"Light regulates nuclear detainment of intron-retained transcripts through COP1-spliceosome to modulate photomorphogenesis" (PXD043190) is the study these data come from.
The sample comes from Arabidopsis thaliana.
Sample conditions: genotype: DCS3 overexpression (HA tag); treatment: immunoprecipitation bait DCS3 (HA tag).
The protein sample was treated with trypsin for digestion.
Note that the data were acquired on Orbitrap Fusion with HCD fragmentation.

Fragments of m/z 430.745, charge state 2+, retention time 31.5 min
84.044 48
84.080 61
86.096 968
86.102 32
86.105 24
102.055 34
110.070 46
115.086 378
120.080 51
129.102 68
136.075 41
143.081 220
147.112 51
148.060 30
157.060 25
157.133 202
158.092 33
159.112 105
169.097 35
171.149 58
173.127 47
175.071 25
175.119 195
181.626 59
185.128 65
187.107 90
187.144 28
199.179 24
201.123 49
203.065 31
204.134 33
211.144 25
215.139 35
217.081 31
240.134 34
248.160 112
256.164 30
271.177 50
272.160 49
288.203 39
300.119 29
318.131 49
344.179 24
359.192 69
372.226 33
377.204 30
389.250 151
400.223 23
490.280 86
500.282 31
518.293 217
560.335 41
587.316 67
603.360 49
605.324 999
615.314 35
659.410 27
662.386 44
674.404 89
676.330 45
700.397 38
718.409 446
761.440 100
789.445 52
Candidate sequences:
  AALSETLR (prob. 70%)
  AAISETLR (prob. 30%)
The I/L forms fit the peaks equally well.
Explained peaks under the best match: 84.044 is imm. E-H2O, 86.096 is imm. L/I, 102.055 is imm. E, 115.086 is a2, 143.081 is b2, 157.133 is AL-CO internal, 158.092 is y1-NH3, 173.127 is LS-CO internal, 175.119 is y1, 185.128 is AL internal, 187.144 is TL-CO internal, 201.123 is LS internal, 215.139 is TL internal, 217.081 is SE internal, 256.164 is b3, 271.177 is y2-NH3, 272.160 is ALS internal, 288.203 is y2, 300.119 is SET-H2O internal, 318.131 is SET internal, 344.179 is ETL internal, 372.226 is y3-NH3, 389.250 is y3, 500.282 is y4-H2O, 518.293 is y4, 587.316 is y5-H2O, 605.324 is y5, 700.397 is y6-H2O, 718.409 is y6, 789.445 is y7